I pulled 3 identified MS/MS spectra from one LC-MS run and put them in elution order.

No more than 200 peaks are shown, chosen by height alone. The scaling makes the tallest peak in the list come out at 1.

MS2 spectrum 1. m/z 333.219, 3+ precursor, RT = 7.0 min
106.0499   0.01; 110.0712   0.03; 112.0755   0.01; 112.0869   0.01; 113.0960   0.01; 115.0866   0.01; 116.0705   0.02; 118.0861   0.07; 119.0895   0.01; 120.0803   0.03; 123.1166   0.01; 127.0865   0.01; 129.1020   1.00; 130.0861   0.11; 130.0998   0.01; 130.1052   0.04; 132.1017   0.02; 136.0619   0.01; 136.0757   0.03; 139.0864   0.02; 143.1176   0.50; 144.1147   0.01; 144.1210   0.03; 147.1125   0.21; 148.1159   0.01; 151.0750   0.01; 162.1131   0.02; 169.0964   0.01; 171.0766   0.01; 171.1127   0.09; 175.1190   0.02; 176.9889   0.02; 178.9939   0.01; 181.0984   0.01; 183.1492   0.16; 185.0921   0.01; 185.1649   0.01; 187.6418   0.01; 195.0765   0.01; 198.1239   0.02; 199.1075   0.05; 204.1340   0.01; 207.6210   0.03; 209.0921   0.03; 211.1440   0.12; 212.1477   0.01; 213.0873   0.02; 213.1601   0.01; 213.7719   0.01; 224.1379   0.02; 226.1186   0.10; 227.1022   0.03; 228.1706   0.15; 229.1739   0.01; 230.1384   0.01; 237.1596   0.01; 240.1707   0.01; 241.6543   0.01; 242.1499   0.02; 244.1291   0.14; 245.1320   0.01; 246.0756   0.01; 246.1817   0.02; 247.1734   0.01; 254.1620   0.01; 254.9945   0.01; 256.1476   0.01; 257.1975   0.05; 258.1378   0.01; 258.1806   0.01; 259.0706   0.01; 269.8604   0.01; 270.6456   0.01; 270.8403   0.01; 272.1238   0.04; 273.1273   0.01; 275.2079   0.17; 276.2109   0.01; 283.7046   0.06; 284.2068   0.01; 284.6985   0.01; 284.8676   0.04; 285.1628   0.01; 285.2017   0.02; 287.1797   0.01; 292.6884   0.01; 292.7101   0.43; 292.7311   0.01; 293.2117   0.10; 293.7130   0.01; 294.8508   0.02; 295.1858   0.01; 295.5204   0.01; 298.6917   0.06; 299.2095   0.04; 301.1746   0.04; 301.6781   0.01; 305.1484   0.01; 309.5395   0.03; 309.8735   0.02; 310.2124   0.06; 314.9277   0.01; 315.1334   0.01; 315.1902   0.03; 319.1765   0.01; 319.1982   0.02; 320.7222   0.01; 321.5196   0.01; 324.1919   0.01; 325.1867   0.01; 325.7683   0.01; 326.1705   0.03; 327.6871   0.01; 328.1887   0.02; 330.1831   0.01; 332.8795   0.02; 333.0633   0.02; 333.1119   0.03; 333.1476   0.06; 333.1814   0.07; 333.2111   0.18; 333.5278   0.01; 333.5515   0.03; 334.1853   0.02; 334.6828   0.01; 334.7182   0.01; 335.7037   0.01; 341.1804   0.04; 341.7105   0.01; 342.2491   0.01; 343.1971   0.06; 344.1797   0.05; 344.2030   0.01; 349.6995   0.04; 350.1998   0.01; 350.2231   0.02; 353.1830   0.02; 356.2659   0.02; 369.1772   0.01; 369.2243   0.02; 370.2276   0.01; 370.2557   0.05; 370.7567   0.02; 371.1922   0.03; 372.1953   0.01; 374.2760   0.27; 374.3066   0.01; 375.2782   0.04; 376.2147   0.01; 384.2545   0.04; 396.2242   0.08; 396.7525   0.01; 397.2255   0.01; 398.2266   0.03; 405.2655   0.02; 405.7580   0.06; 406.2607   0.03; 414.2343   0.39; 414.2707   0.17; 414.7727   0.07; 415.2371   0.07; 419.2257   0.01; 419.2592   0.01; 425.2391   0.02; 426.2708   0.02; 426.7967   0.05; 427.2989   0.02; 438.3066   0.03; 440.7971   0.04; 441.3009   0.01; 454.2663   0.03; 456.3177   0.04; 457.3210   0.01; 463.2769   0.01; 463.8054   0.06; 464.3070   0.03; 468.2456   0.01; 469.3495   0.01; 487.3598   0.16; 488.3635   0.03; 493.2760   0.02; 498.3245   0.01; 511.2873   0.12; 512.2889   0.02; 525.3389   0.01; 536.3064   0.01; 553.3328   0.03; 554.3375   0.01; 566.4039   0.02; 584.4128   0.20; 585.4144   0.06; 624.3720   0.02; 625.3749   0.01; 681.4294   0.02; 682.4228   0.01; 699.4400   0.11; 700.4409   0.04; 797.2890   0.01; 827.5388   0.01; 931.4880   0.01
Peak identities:
m/z 147.11: y1 +K
m/z 275.21: y2 +K
m/z 374.28: y3 +V
m/z 187.64: y3^2
m/z 487.36: y4 +L
m/z 584.41: y5 +P
m/z 292.71: y5^2
m/z 699.44: y6 +D
m/z 350.22: y6^2
m/z 827.54: y7 +K
m/z 414.27: y7^2
m/z 463.81: y8^2 +V
m/z 309.54: y8^3
m/z 171.11: b2 +AV
m/z 299.21: b3 +K
m/z 414.23: b4 +D
m/z 207.62: b4^2
m/z 511.29: b5 +P
m/z 256.15: b5^2
m/z 624.37: b6 +L
m/z 426.27: b8^2 +VK
m/z 129.10: y1-H2O
m/z 130.09: y1-NH3
m/z 257.20: y2-H2O
m/z 258.18: y2-NH3
m/z 356.27: y3-H2O
m/z 469.35: y4-H2O
m/z 681.43: y6-H2O
m/z 341.71: y6-NH3^2
m/z 405.27: y7-H2O^2
m/z 405.76: y7-NH3^2
m/z 396.22: b4-H2O
m/z 199.11: b4-NH3^2
m/z 493.28: b5-H2O
m/z 143.12: a2
m/z 183.15: internal PL-CO
m/z 185.09: internal DP-CO
m/z 185.16: internal LV-CO
m/z 211.14: internal PL
m/z 213.09: internal DP
m/z 213.16: internal LV
m/z 228.17: internal VK
m/z 244.13: internal KD
m/z 310.21: internal PLV
m/z 326.17: internal DPL
m/z 341.18: internal KDP
m/z 343.20: internal VKD
m/z 425.24: internal DPLV
m/z 438.31: internal PLVK
m/z 454.27: internal KDPL
m/z 130.11: y1-H2O iso1
m/z 144.12: a2 iso1
m/z 148.12: y1 iso1
m/z 212.15: internal PL iso1
m/z 229.17: internal VK iso1
m/z 245.13: internal KD iso1
m/z 276.21: y2 iso1
m/z 293.21: y5^2 iso1
m/z 293.71: y5^2 iso2
m/z 309.87: y8^3 iso1
m/z 344.20: internal VKD iso1
m/z 375.28: y3 iso1
m/z 397.23: b4-H2O iso1
m/z 406.26: y7-NH3^2 iso1
m/z 414.77: y7^2 iso1
m/z 415.24: b4 iso1
m/z 464.31: y8^2 iso1
m/z 488.36: y4 iso1
m/z 512.29: b5 iso1
m/z 585.41: y5 iso1
m/z 625.37: b6 iso1
m/z 700.44: y6 iso1
Top hit: AVKDPLVKK
Confidence: 0.99
Calculated mass: 996.6332 Da
Order taken from the database: none

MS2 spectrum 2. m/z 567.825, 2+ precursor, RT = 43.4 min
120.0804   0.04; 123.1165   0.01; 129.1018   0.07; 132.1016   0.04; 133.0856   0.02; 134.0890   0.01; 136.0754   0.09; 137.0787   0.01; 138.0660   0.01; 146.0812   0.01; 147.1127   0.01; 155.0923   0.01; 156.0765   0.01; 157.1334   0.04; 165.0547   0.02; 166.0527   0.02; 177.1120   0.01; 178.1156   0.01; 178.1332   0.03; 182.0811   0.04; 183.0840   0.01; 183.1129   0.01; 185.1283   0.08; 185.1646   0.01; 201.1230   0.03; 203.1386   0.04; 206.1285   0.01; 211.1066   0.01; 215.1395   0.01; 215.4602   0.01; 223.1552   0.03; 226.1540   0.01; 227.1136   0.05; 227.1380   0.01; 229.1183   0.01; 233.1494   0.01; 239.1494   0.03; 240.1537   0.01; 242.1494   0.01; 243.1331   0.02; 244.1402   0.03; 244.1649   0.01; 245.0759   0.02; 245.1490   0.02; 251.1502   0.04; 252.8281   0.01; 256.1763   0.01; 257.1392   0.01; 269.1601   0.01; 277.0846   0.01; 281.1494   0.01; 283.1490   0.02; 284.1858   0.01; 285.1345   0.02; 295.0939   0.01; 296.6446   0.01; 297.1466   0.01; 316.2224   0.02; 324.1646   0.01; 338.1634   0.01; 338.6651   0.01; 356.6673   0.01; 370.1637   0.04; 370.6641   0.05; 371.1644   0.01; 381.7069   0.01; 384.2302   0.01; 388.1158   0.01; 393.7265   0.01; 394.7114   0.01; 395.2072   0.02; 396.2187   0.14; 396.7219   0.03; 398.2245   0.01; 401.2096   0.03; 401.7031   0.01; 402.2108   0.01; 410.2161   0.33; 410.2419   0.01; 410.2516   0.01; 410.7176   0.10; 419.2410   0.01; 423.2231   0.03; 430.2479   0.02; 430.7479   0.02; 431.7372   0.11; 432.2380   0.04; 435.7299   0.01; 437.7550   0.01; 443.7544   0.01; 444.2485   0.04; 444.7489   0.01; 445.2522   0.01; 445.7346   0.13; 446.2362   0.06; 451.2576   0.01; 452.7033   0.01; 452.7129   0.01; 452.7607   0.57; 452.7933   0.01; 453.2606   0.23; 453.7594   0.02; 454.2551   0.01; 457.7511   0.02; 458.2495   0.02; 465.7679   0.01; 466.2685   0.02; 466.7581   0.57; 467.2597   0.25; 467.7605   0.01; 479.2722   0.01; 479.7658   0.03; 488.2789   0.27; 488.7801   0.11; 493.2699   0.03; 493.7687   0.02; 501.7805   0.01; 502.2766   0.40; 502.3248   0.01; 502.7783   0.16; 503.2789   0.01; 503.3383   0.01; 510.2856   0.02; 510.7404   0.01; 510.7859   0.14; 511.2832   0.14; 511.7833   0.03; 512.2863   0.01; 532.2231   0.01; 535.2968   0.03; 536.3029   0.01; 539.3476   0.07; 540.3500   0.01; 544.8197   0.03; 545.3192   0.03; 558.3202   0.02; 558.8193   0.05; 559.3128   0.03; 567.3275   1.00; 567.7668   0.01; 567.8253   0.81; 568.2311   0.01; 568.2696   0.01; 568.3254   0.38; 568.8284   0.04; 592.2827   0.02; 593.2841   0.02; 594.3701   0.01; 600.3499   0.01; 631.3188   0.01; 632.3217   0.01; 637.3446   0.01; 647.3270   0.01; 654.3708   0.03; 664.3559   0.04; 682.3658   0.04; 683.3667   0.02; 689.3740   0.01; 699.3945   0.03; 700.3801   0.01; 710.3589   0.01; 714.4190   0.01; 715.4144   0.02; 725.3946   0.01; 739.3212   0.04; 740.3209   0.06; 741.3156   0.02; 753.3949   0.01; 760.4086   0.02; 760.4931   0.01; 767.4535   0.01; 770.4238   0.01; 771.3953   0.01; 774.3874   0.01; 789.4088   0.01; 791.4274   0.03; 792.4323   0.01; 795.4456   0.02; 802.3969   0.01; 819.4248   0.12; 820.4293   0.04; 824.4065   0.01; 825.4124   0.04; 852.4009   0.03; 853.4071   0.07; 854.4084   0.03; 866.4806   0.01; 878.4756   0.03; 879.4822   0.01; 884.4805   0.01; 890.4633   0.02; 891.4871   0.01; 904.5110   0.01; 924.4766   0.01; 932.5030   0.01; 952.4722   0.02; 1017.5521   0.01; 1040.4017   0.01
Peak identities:
m/z 132.10: y1 +L
m/z 203.14: y2 +A
m/z 316.22: y3 +L
m/z 600.35: y5 +FH
m/z 244.14: b2 +SR
m/z 535.30: b4 +YK
m/z 682.37: b5 +F
m/z 819.42: b6 +H
m/z 410.22: b6^2
m/z 932.50: b7 +L
m/z 466.76: b7^2
m/z 502.28: b8^2 +A
m/z 185.13: y2-H2O
m/z 227.11: b2-NH3
m/z 664.36: b5-H2O
m/z 802.40: b6-NH3
m/z 401.21: b6-H2O^2
m/z 401.70: b6-NH3^2
m/z 457.75: b7-H2O^2
m/z 458.25: b7-NH3^2
m/z 493.27: b8-H2O^2
m/z 654.37: a5
m/z 791.43: a6
m/z 904.51: a7
m/z 558.82: precursor-H2O^2
m/z 559.31: precursor-NH3^2
m/z 567.83: precursor^2
m/z 120.08: F immonium
m/z 136.08: Y immonium
m/z 137.08: Y immonium iso1
m/z 410.72: b6^2 iso1
m/z 467.26: b7^2 iso1
m/z 467.76: b7^2 iso2
m/z 493.77: b8-H2O^2 iso1
m/z 502.78: b8^2 iso1
m/z 503.28: b8^2 iso2
m/z 536.30: b4 iso1
m/z 568.33: precursor^2 iso1
m/z 568.83: precursor^2 iso2
m/z 683.37: b5 iso1
m/z 792.43: a6 iso1
m/z 820.43: b6 iso1
Top hit: SRYKFHLAL
Confidence: 0.99
Calculated mass: 1133.6346 Da
Order taken from the database: S1-R2, Y3-K4

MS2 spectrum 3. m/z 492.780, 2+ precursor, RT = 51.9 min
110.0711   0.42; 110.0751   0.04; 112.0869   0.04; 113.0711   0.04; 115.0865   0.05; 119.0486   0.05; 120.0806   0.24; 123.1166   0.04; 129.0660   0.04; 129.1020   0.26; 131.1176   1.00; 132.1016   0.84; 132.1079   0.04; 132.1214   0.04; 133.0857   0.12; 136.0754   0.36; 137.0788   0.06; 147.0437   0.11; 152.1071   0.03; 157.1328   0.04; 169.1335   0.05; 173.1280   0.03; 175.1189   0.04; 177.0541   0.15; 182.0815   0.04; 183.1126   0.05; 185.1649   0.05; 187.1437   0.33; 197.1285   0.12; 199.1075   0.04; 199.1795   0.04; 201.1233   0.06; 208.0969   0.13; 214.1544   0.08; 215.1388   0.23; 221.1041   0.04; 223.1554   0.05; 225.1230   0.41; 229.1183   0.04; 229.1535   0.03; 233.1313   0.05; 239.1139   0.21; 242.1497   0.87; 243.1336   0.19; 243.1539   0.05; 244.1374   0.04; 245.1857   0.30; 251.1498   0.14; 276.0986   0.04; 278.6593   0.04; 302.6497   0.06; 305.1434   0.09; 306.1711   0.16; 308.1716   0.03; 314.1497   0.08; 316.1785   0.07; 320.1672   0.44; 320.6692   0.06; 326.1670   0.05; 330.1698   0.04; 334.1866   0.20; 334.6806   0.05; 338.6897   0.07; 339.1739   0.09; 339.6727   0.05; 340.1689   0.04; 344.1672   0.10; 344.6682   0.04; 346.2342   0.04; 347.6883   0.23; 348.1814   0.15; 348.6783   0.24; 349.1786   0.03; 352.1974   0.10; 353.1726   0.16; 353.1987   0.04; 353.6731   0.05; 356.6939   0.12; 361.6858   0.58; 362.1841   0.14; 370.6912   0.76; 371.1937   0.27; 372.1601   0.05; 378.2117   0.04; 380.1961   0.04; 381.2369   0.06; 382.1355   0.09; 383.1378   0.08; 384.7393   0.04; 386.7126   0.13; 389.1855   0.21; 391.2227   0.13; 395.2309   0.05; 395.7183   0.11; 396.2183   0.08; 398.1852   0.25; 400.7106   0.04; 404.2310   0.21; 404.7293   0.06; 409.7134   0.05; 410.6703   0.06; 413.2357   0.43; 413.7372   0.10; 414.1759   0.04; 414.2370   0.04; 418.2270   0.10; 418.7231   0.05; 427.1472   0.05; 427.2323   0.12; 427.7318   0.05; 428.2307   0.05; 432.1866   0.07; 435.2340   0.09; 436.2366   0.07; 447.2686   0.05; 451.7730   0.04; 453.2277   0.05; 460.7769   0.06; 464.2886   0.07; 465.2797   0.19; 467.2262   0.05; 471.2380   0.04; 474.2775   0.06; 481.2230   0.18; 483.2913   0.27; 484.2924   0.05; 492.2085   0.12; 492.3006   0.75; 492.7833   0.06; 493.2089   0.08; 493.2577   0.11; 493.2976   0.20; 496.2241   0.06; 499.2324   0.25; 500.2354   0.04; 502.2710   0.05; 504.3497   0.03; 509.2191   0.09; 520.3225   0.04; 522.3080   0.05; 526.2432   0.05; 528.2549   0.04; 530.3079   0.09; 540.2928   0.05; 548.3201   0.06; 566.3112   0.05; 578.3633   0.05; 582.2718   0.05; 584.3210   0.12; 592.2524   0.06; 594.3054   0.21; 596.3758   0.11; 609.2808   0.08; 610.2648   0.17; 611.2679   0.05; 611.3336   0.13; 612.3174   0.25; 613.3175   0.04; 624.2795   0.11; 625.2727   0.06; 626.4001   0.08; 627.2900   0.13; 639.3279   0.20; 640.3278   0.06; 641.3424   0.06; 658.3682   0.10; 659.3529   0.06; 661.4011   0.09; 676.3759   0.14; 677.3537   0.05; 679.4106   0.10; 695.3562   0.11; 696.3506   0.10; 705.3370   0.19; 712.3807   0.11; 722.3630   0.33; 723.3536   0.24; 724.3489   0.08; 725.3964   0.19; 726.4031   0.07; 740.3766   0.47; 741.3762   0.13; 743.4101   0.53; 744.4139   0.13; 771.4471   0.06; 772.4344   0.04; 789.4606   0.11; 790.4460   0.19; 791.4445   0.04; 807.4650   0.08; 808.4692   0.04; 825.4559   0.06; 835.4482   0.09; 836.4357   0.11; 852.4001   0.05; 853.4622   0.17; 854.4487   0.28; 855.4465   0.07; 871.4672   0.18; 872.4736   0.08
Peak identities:
m/z 132.10: y1 +L
m/z 245.19: y2 +I
m/z 346.23: y3 +T
m/z 483.29: y4 +H
m/z 596.38: y5 +L
m/z 743.41: y6 +M(+15.99)
m/z 871.47: y7 +Q
m/z 242.15: b2 +LQ
m/z 389.19: b3 +M(+15.99)
m/z 502.27: b4 +L
m/z 639.33: b5 +H
m/z 320.17: b5^2
m/z 740.38: b6 +T
m/z 370.69: b6^2
m/z 853.46: b7 +I
m/z 427.23: b7^2
m/z 465.28: y4-H2O
m/z 578.36: y5-H2O
m/z 679.41: y6-CH4SO
m/z 725.40: y6-H2O
m/z 854.45: y7-NH3
m/z 225.12: b2-NH3
m/z 372.16: b3-NH3
m/z 676.38: b6-CH4SO
m/z 722.36: b6-H2O
m/z 723.35: b6-NH3
m/z 361.69: b6-H2O^2
m/z 789.46: b7-CH4SO
m/z 835.45: b7-H2O
m/z 836.44: b7-NH3
m/z 418.23: b7-H2O^2
m/z 418.72: b7-NH3^2
m/z 214.15: a2
m/z 474.28: a4
m/z 611.33: a5
m/z 712.38: a6
m/z 492.78: precursor^2
m/z 187.14: internal TI-CO
m/z 197.13: internal TI-H2O
m/z 215.14: internal TI
m/z 221.10: internal HT-H2O
m/z 223.16: internal LH-CO
m/z 239.11: internal HT
m/z 251.15: internal LH
m/z 276.10: internal QM(+15.99)
m/z 334.19: internal LHT-H2O
m/z 352.20: internal LHT
m/z 398.19: internal M(+15.99)LH
m/z 499.23: internal M(+15.99)LHT
m/z 526.24: internal QM(+15.99)LH
m/z 110.07: H immonium
m/z 243.15: b2 iso1
m/z 320.67: b5^2 iso1
m/z 353.20: internal LHT iso1
m/z 362.18: b6-H2O^2 iso1
m/z 371.19: b6^2 iso1
m/z 427.73: b7^2 iso1
m/z 428.23: b7^2 iso2
m/z 484.29: y4 iso1
m/z 500.24: internal M(+15.99)LHT iso1
m/z 640.33: b5 iso1
m/z 726.40: y6-H2O iso1
m/z 741.38: b6 iso1
m/z 744.41: y6 iso1
m/z 855.45: y7-NH3 iso1
m/z 872.47: y7 iso1
Top hit: LQM(+15.99)LHTIL
Confidence: 0.99
Calculated mass: 983.5474 Da
Order taken from the database: none

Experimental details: The sample was prepared from Homo sapiens. Recorded for this sample: strain: LP-1; material: cell line MHC class I immunopeptides; extract: 35% acetonitrile C18 elution. These are peptides measured without any protease digest. Spectra were recorded on Q Exactive using HCD fragmentation.